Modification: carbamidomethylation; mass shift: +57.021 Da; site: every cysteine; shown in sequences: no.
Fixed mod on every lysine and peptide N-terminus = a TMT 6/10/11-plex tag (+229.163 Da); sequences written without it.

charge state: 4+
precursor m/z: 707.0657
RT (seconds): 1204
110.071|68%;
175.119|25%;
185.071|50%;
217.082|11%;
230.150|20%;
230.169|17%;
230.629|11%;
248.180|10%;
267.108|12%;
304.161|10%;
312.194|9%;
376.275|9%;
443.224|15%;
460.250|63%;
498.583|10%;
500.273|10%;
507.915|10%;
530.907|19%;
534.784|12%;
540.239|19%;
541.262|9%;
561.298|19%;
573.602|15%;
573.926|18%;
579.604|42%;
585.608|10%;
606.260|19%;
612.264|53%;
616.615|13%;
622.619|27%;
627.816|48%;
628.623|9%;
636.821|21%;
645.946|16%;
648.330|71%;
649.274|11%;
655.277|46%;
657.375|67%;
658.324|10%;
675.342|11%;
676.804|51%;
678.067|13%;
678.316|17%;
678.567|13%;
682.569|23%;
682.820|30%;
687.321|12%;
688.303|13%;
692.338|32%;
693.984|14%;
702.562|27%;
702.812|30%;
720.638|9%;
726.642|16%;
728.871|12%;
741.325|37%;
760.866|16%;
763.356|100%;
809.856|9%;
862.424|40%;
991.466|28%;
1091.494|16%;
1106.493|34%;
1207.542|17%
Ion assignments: y1 +R at 175.12, y4 +PTS at 460.25, y4^2 at 230.63, y5 +T at 561.30, y6 +S at 648.33, y7 +D at 763.36, y8 +V at 862.42, y9 +E at 991.47, y10 +D at 1106.49, y11 +T at 1207.54, b4 at 657.38, b7^2 +GER at 500.27, b10^2 +S(+79.97)AD at 676.80, b11^2 +E at 741.33, b12^2 +H at 809.86, b12^3 at 540.24, b13^3 +T at 573.93, b14^3 +D at 612.26, b15^3 +E at 655.28, b16^3 +V at 688.30, b17^3 +D at 726.64, y4-17 at 443.22, b8-98^2 at 534.78, b10-98^2 at 627.82, b11-98^2 at 692.34, b12-98^2 at 760.87, prec-98^4 at 682.57, prec-18^4 at 702.56, prec-17^4 at 702.81, int TD at 217.08, int EH at 267.11, imm(H) at 110.07, tag ion at 230.17, prec-98^4 iso1 at 682.82
ID: LQADGERS(+79.97)ADEHTDEVDSTPTSR
How sure: 99%
Modifications: phosphorylation on S8
Molecular formula: C107[13C]4H179N33[15N]O50P
Share of listed intensity explained: 70%
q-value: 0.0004
From protein: ATPase family AAA domain-containing protein 2 isoform X1 (atad2, A0AC58HL35)
Precursor neutral mass: 2824.234 Da
Residues whose order the peaks leave open: L1-D4, G5-R7, S8-D10, P20-S22

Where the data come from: Organism(s): Danio rerio. The sample: material: liver; extract: IMAC phosphopeptide enrichment; tmt mix: wild type and elovl6 knockout livers. Digestion: trypsin. Tandem mass spectra were obtained on Q Exactive Plus by means of HCD fragmentation.